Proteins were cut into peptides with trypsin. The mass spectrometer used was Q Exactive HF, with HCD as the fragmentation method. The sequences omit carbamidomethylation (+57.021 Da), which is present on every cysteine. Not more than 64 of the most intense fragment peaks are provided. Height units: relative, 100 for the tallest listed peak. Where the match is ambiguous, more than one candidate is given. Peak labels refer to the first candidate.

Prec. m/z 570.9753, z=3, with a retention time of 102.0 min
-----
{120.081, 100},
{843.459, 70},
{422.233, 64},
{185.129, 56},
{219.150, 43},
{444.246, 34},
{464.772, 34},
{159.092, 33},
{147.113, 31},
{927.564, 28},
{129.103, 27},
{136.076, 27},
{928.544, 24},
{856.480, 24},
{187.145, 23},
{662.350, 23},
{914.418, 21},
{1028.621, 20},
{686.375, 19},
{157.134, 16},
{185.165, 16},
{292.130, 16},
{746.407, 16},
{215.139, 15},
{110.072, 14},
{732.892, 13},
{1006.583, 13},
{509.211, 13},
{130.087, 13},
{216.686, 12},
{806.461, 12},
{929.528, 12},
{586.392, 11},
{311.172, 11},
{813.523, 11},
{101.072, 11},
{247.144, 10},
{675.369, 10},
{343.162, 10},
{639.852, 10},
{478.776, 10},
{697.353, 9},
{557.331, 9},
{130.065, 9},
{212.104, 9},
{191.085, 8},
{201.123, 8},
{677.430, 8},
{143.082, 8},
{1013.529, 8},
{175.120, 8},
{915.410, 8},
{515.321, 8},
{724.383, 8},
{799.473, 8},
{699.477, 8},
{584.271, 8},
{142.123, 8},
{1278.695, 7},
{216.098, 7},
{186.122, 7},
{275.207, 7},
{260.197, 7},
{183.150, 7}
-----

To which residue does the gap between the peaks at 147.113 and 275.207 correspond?
The interval measures 128.094 and matches lysine (K), residue mass 128.095.

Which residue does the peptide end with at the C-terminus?
Residue: lysine (K).

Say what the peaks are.
120.081 immonium F; 219.150 a2; 159.092 immonium W; 147.113 y1; 129.103 y1-H2O; 732.892 y13 2+; 1006.583 y9; 130.087 y1-NH3; 806.461 y7; 101.072 immonium Q; 247.144 b2; 639.852 y12 2+; 677.430 y6; 724.383 y13-NH3 2+; 1278.695 y12; 275.207 y2

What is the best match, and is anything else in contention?
VFWGSQSLETSTIKK, probability 99%

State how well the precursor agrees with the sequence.
The m/z should be 570.9736 in theory, so the error is +3.1 ppm.